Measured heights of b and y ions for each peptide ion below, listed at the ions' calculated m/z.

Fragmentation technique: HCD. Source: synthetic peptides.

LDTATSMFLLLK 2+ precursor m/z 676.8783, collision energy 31
147.113 21 y1
229.118 62 b2
260.197 26 y2
330.166 29 b3
373.281 25 y3
401.203 5 b4
476.780 2 y8^2+
486.365 17 y4
502.251 3 b5
562.823 1 y10^2+
633.433 22 y5
764.474 22 y6
851.506 57 y7
867.392 3 b8
952.554 100 y8
1023.591 39 y9
1124.638 42 y10
1239.665 23 y11

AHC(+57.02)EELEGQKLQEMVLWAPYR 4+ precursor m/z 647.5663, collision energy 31
175.119 40 y1
209.103 34 b2
218.121 9 y3^2+
346.679 3 y5^2+
369.134 10 b3
435.177 4 b7^2+
435.235 75 y3
498.177 5 b4
506.272 79 y4
518.276 4 y8^2+
627.219 17 b5
692.352 100 y5
712.335 11 b12^2+
740.303 17 b6
767.416 5 y12^2+
776.857 31 b13^2+
805.436 43 y6
842.377 15 b14^2+
869.346 16 b7
904.504 9 y7
1054.426 12 b9

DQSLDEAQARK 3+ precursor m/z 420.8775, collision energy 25
147.113 6 y1
244.093 21 b2
287.177 8 y5^2+
303.214 3 y2
351.698 8 y6^2+
374.251 5 y3
409.212 34 y7^2+
465.754 28 y8^2+
502.310 7 y4
509.270 100 y9^2+
573.347 4 y5
702.389 4 y6
817.416 13 y7

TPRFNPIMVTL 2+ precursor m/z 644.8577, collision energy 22
132.102 28 y1
233.150 58 y2
332.218 14 y3
413.732 18 b7^2+
463.258 12 y4
479.252 78 b8^2+
528.787 73 b9^2+
579.310 100 b10^2+
826.457 38 b7
957.497 63 b8
1056.566 77 b9

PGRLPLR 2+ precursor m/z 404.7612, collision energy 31
155.081 7 b2
175.119 100 y1
212.637 4 b4^2+
261.163 13 b5^2+
288.203 3 y2
311.183 24 b3
317.705 6 b6^2+
327.724 5 y5^2+
356.235 12 y6^2+
385.256 58 y3
424.267 21 b4
498.340 37 y4
521.319 5 b5
634.404 44 b6
711.462 2 y6

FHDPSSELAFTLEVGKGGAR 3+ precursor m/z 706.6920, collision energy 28
175.119 5 y1
244.651 1 y5^2+
273.161 2 y6^2+
285.135 98 b2
303.178 2 y3
322.696 4 y7^2+
360.199 12 y4
387.217 2 y8^2+
400.162 74 b3
443.759 5 y9^2+
457.206 4 b8^2+
488.294 5 y5
492.725 7 b9^2+
494.283 7 y10^2+
545.315 29 y6
566.259 4 b10^2+
567.817 7 y11^2+
603.336 5 y12^2+
616.783 6 b11^2+
644.384 16 y7
659.878 5 y13^2+
737.846 3 b13^2+
767.915 5 y15^2+
773.426 21 y8
800.321 6 b7
811.431 5 y16^2+
859.957 100 y17^2+
886.510 13 y9
908.449 6 b17^2+
913.405 7 b8
917.471 81 y18^2+
984.442 12 b9
987.558 18 y10
1131.510 4 b10
1134.627 12 y11
1205.664 7 y12
1232.558 2 b11

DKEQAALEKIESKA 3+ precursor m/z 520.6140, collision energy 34
218.150 46 y2
244.129 66 b2
251.119 6 b4^2+
274.158 5 y5^2+
286.637 24 b5^2+
305.182 100 y3
322.156 10 b6^2+
338.205 40 y6^2+
373.172 47 b3
402.727 18 y7^2+
434.225 58 y4
459.269 25 y8^2+
494.787 27 y9^2+
501.230 37 b4
530.306 40 y10^2+
547.309 99 y5
563.809 16 b10^2+
572.267 69 b5
594.335 28 y11^2+
628.330 21 b11^2+
643.305 90 b6
658.856 85 y12^2+
671.846 19 b12^2+
675.404 75 y6
735.894 12 b13^2+
756.389 48 b7
804.446 62 y7
885.431 31 b8
917.530 43 y8
988.567 28 y9
1013.526 17 b9
1059.604 22 y10

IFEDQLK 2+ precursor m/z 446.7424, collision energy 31
147.113 5 y1
260.197 9 y2
261.160 9 b2
388.255 9 y3
390.200 5 y6^2+
390.202 5 b3
503.282 19 y4
505.229 1 b4
632.325 72 y5
779.393 100 y6

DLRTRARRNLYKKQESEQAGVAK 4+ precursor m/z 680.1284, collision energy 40
147.113 100 y1
218.150 93 y2
317.218 8 y3
374.240 18 y4
385.219 6 b3
445.277 18 y5
513.307 8 b8^2+
515.302 5 b12^3+
558.001 7 b13^3+
573.336 8 y6
600.687 8 b14^3+
642.368 6 b5
643.701 7 b15^3+
702.378 10 y7
708.403 16 b11^2+
715.726 18 b17^3+
758.412 15 b18^3+
782.091 8 b19^3+
789.410 29 y8
801.098 25 b20^3+
918.453 12 y9

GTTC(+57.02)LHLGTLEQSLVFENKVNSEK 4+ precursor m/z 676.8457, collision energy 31
147.113 41 y1
159.076 67 b2
276.155 6 y2
363.187 20 y3
409.722 19 y7^2+
474.243 13 y8^2+
477.230 47 y4
527.771 4 b10^2+
547.777 84 y9^2+
576.299 44 y5
597.312 76 y10^2+
622.327 3 y16^3+
653.854 38 y11^2+
656.322 3 b12^2+
670.298 11 b6
697.370 68 y12^2+
699.838 3 b13^2+
704.394 22 y6
724.715 12 y19^3+
743.384 4 b20^3+
756.380 7 b14^2+
761.399 40 y13^2+
762.409 22 y20^3+
783.382 27 b7
810.409 9 b22^3+
815.753 19 y21^3+
818.437 47 y7
825.920 31 y14^2+
840.403 15 b8
849.435 54 y22^3+
879.448 6 b16^2+
882.462 12 y15^2+
932.986 7 y16^2+
941.451 18 b9
947.479 45 y8
961.497 32 y17^2+
1018.039 11 y18^2+
1054.535 8 b10
1086.568 13 y19^2+
1094.548 100 y9
1183.578 9 b11
1193.616 41 y10
1306.700 9 y11
1393.732 14 y12
1521.791 3 y13

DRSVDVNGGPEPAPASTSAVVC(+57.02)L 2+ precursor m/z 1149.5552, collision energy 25
292.133 72 y2
391.201 52 y3
490.269 8 y4
561.307 6 y5
672.331 17 b6
786.374 14 b7
900.417 15 b9
904.924 35 b19^2+
954.458 100 b20^2+
1003.993 84 b21^2+
1004.508 89 y10
1084.008 21 b22^2+
1126.512 58 b11
1172.598 27 y12
1294.602 70 b13

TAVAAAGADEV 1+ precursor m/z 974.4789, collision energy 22
173.092 1 b2
247.129 1 y2
272.160 5 b3
343.198 10 b4
362.156 3 y3
414.235 39 b5
433.193 2 y4
485.272 85 b6
490.214 11 y5
542.293 45 b7
561.251 75 y6
613.330 79 b8
632.289 54 y7
703.326 37 y8
728.357 61 b9
802.394 16 y9
857.400 100 b10

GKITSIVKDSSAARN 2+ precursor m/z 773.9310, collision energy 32
133.061 10 y1
186.124 66 b2
299.208 34 b3
400.255 18 b4
431.236 9 y4
487.287 22 b5
574.307 11 y11^2+
600.372 14 b6
605.300 44 y6
624.831 57 y12^2+
681.373 53 y13^2+
699.440 18 b7
707.904 11 b14^2+
720.327 46 y7
848.422 79 y8
942.562 13 b9
947.490 100 y9
1060.575 27 y10
1147.607 54 y11
1248.654 60 y12